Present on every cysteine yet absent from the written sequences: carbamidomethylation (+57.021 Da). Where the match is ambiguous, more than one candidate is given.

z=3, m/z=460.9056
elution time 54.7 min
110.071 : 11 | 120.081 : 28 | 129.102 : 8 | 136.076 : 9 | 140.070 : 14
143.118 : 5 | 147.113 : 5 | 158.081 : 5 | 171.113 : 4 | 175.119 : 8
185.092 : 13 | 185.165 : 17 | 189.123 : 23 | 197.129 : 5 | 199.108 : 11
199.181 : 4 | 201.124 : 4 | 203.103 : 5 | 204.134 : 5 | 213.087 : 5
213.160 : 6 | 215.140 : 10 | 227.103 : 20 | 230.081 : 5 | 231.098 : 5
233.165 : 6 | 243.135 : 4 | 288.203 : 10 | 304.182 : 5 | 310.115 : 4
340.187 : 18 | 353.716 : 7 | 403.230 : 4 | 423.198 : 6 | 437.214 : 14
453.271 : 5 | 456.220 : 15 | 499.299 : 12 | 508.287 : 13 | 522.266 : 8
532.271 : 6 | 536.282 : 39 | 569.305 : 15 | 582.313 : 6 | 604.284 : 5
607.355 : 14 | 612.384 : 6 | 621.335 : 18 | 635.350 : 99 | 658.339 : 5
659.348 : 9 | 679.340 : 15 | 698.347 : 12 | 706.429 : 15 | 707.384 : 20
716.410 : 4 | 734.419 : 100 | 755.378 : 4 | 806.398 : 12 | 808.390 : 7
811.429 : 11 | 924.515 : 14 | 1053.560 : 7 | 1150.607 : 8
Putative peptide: ETPELLEIDGHK, 90%
Theoretical neutral mass: 1379.6933 Da
Precursor mass error: +1.2 ppm
Bond coverage: 8 of 11
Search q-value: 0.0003
Precursor neutral mass: 1379.695 Da
Stretches of unproven order: E1-T2, D9-H11
Fragment ions: immonium H (110.071); y1-18 (129.102); y1 (147.113); a2 (203.103); b2-18 (213.087); b2 (231.098); y4 (456.220); y5 (569.305); y6 (698.347); y7 (811.429); y8 (924.515); y9 (1053.560); y10 (1150.607)

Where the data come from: Cell-free extracts and soluble and membrane fractions from cultures grown on H2 with tetrachloroethene were analysed by discovery shotgun proteomics. These runs guided peptide selection for a targeted, heavy-peptide quantification. Protease used: trypsin. Instrument: Orbitrap Exploris 480.